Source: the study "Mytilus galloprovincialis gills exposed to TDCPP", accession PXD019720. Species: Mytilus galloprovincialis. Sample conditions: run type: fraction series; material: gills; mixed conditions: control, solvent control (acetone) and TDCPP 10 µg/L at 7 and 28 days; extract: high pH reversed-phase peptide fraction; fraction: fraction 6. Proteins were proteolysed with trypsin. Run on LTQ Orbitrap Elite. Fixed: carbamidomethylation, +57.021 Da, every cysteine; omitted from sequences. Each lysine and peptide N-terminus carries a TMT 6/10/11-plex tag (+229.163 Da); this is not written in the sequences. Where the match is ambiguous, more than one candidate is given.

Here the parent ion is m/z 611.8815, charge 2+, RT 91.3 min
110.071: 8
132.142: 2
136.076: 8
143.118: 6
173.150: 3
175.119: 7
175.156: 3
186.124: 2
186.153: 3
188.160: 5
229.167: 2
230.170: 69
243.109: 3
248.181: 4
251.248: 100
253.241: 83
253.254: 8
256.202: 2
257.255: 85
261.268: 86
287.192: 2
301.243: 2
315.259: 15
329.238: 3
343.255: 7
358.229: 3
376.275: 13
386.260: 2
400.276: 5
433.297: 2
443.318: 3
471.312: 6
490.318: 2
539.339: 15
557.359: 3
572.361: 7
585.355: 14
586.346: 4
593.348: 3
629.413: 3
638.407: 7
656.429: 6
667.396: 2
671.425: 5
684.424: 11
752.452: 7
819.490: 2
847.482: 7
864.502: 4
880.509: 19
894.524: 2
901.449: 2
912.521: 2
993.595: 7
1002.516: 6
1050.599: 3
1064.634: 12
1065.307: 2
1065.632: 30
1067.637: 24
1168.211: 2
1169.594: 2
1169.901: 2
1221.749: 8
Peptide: IGANVYK
ID confidence: confident
Modified residues: only the fixed ones | Precursor mass error: -0.2 ppm | Intensity explained: 28% | Protein's organism: Mytilus galloprovincialis | Neutral mass: 1221.748 Da | Order not shown by the fragments: none
Peaks accounted for: Y immonium at 136.076 | whole tag at 230.170 | a1 at 315.259 | b1 at 343.255 | y1 at 376.275 | b2 at 400.276 | a3 at 443.318 | b3 at 471.312 | y2 at 539.339 | a4 at 557.359 | b4 at 585.355 | y3 at 638.407 | a5 at 656.429 | b5-NH3 at 667.396 | b5 at 684.424 | y4 at 752.452 | a6 at 819.490 | b6 at 847.482 | y6 at 880.509